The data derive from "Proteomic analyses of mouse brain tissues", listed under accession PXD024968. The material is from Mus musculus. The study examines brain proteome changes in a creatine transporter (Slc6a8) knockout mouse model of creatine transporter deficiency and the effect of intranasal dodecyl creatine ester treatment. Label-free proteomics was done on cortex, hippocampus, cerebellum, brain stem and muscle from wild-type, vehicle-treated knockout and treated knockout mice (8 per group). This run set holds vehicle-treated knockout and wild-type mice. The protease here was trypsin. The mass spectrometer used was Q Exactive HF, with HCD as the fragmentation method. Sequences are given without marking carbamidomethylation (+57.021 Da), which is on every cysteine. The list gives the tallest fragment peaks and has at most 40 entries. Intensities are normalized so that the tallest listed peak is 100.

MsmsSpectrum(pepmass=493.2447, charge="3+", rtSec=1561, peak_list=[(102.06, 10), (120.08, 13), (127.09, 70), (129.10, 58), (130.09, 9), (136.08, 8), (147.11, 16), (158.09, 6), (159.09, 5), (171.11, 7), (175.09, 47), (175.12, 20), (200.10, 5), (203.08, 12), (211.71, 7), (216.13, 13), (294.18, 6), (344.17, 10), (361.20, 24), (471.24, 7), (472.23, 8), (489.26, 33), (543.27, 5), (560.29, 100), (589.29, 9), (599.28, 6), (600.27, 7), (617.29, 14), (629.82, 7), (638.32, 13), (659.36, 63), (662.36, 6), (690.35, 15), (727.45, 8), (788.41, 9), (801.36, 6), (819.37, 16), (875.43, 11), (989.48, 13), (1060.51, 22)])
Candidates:
#1 AMSKANSEVAQWR (0.99)
Modified residues: none; Precursor error: -1.4 ppm; Cleavages seen: 10 of 12; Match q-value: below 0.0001; Order not shown by the fragments: A1-M2, S3-K4
Fragment matches: 102.06 = Imm-E | 158.09 = y1-NH3 | 159.09 = Imm-W | 171.11 = internal-VA | 175.09 = a2 | 175.12 = y1 | 200.10 = internal-AQ | 203.08 = b2 | 216.13 = internal-SK | 344.17 = y2-NH3 | 361.20 = y2 | 471.24 = b5-H2O | 472.23 = y3-NH3 | 489.26 = b5 | 543.27 = y4-NH3 | 560.29 = y4 | 629.82 = y11-NH3++ | 638.32 = y11++ | 659.36 = y5 | 788.41 = y6 | 801.36 = b8-H2O | 819.37 = b8 | 875.43 = y7 | 989.48 = b10 | 1060.51 = y9